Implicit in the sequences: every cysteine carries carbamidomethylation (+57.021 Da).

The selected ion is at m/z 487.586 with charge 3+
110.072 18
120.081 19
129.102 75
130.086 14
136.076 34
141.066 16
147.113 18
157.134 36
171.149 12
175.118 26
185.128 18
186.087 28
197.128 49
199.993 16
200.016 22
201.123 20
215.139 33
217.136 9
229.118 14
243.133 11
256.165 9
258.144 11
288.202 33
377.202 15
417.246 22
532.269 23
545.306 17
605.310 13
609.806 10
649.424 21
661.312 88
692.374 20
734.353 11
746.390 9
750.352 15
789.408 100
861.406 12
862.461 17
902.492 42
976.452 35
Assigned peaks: 175.118 = y1; 288.202 = y2; 417.246 = y3; 532.269 = y4; 661.312 = y5; 789.408 = y6; 902.492 = y7; 609.806 = y10++; 243.133 = b2; 215.139 = a2
Candidate peptides:
#1 ELANMLKEDELR: secure, 99%
Mods: none; Explained intensity: 38%; Cleavages seen: 8 of 11; Protein match: ADP-ribosylation factor (410306, A0A7M7GW59); Position in protein: 106-117; Protein's organism: Apis mellifera; Measured neutral mass: 1459.736 Da; Order not shown by the fragments: E1-L2, A3-M5

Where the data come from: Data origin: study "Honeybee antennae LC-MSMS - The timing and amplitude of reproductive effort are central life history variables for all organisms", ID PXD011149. The sample material stems from Apis mellifera. Proteolytic enzyme: trypsin. Instrument for these spectra: Q Exactive.